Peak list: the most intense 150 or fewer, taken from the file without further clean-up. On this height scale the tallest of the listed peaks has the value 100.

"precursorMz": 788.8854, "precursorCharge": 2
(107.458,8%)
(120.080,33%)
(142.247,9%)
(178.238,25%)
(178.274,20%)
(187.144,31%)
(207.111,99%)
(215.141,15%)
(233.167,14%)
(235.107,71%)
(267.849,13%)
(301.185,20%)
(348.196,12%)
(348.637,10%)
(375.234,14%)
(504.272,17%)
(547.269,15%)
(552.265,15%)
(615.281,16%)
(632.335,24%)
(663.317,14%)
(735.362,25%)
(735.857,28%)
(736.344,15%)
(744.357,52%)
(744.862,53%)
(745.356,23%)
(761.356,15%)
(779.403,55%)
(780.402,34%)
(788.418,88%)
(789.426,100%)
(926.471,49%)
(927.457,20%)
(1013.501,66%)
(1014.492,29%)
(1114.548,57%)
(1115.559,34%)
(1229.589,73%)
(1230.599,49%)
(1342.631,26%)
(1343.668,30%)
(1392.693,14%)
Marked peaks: imm F = 120.08; a2 = 207.11; b2 = 235.11; y3 = 375.23; y4 = 504.27; y5 = 632.34; y11-NH3^2 = 663.32; y6 = 779.40; y6 M+1 = 780.40; y7 = 926.47; y8 = 1013.50; y9 = 1114.55; y9 M+1 = 1115.56
Proposed sequence: SFLDTSFFQELSR
Chance of being right: 99%
Formula: C72H105N17O23 | Mass error: -0.4 ppm | Explained intensity: 39% | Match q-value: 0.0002 | Neutral mass: 1575.756 Da

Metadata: Sample details: organism: Saccharomyces cerevisiae. Peptides were produced with trypsin as the protease. Fragmentation mode: HCD.